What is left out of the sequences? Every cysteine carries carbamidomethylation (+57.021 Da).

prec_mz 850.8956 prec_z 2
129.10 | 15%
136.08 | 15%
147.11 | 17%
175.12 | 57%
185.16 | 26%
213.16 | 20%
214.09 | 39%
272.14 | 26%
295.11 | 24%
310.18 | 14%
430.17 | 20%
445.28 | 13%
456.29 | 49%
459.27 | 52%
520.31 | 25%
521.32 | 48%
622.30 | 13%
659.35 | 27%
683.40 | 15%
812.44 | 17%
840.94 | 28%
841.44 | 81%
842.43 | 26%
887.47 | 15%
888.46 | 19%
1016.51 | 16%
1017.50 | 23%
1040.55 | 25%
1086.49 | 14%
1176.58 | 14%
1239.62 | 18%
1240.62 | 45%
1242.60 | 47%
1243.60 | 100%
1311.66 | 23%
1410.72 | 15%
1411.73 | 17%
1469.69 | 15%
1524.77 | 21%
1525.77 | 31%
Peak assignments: b2 at 295.11; y1 at 147.11; y1-H2O at 129.10; y12 at 1176.58; y4 at 445.28
Putative peptide: FM[+15.9949]ETADSNSASVLQGK (confidence 90%)
Protein match: Microtubule-actin cross-linking factor 1, isoforms 1/2/3/4 (Macf1, Q9QXZ0); Location: 4141-4156; Precursor neutral mass: 1699.777 Da

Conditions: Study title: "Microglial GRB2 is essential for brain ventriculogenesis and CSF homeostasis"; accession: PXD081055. The sample was sourced from Mus musculus. Experimental condition: material: whole brain; genotype: microglia-specific Grb2 knockout (Cx3cr1-Cre Grb2 fl/fl); health: hydrocephalus. The peptides come from proteins digested with trypsin. Mass spectrometer: Q Exactive Plus. Fragmentation method: HCD.